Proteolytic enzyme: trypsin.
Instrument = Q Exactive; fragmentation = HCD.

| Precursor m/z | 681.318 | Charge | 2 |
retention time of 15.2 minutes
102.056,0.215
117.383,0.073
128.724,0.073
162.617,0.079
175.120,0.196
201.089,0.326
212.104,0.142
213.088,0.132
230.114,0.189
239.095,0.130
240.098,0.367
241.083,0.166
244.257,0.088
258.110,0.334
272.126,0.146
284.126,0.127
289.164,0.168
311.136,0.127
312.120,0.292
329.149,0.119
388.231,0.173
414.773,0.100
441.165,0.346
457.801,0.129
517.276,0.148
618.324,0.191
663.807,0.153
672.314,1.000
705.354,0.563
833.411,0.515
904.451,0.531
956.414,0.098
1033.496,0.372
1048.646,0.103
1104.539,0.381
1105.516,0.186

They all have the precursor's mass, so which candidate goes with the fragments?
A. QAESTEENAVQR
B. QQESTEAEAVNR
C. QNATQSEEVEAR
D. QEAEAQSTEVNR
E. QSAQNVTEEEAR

D, sequence QEAEAQSTEVNR.

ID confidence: confident, 99%
Annotated peaks:
672.314	p-H2O++
705.354	y6
904.451	y8
833.411	y7
1104.539	y10
1033.496	y9
240.098	b2-H2O
441.165	b4-NH3
258.110	b2
201.089	int(EA)
312.120	b3-NH3
102.056	imm. E
175.120	y1
618.324	y5
230.114	a2
388.231	y3
289.164	y2
241.083	b2-NH3
517.276	y4
272.126	int(AEA)
311.136	b3-H2O
329.149	b3
956.414	b9-H2O